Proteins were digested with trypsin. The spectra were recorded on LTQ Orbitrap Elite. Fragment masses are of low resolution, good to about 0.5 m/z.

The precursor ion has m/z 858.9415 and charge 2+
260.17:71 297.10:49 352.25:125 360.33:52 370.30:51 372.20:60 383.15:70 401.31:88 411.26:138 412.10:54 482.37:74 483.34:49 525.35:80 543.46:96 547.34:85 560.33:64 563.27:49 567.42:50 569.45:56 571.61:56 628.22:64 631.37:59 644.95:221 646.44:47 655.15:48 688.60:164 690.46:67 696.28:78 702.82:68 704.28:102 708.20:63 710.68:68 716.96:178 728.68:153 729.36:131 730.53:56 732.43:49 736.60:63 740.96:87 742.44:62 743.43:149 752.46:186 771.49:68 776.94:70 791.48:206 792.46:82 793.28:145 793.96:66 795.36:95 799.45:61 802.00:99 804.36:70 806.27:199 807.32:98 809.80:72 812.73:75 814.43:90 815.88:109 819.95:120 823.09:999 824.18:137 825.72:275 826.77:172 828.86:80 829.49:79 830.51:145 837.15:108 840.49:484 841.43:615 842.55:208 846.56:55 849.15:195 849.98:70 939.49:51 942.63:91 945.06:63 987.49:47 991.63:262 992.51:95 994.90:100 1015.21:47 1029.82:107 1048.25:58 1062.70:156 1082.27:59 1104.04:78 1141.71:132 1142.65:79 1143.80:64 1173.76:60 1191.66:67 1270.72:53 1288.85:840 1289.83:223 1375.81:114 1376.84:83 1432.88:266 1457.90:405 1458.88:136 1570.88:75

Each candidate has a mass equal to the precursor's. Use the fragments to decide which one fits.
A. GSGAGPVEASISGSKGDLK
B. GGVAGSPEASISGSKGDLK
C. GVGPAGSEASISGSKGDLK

Select B (GGVAGSPEASISGSKGDLK). Ion types: b and y; matched: 12 for A, 20 for B and 13 for C.

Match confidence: confident, 99%
Explained peaks: 260.17 [y2], 560.33 [y5], 791.48 [y8], 991.63 [y10], 1062.70 [y11], 1191.66 [y12], 1288.85 [y13], 644.95 [y13^2], 1375.81 [y14], 688.60 [y14^2], 1432.88 [y15], 716.96 [y15^2], 752.46 [y16^2], 802.00 [y17^2], 830.51 [y18^2], 1457.90 [b17], 1570.88 [b18], 543.46 [y5-NH3], 1173.76 [y12-H2O], 1270.72 [y13-H2O], 411.26 [b6-H2O], 401.31 [a6], 412.10 [b6-H2O isotope], 792.46 [y8 isotope], 992.51 [y10 isotope], 1289.83 [y13 isotope], 1376.84 [y14 isotope], 1458.88 [b17 isotope]